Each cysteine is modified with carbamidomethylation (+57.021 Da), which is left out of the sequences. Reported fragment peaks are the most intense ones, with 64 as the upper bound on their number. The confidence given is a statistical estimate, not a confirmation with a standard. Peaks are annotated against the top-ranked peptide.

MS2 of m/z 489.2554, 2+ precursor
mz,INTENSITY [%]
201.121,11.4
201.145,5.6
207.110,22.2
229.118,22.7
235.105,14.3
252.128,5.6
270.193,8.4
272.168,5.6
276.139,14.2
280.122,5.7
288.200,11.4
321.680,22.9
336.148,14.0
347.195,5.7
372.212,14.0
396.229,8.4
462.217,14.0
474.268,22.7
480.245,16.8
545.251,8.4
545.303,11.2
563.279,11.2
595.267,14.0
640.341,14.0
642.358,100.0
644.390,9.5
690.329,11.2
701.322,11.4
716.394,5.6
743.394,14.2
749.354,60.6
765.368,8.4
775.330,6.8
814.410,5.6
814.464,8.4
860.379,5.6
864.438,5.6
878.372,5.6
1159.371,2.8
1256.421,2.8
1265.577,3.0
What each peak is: {"207.110": "a(2)", "235.105": "b(2)", "270.193": "y(2)-18", "288.200": "y(2)", "321.680": "y(6)^2", "372.212": "y(7)^2", "474.268": "y(4)", "480.245": "parent-18^2", "545.303": "y(5)", "642.358": "y(6)", "743.394": "y(7)"}
Candidates:
1. YATPAGEIR	0.99
Calculated monoisotopic mass: 976.4978 Da | Error: -1.6 ppm | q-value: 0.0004 | Order not fixed by the main ion series: Y1-A2, G6-E7, I8-R9

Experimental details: The sample material stems from Oncorhynchus mykiss. Rainbow trout were bath-exposed to Yersinia ruckeri biotype 1 (CSF007-82) or biotype 2 (A7959-11), or mock-exposed to sterile broth, and the posterior intestinal mucosa was sampled to profile proteome changes. Pools of three fish form three biological replicates per group; these runs are the information-dependent acquisition runs at 3 days post exposure. Protease for the digest: trypsin. Data were collected on TripleTOF 5600.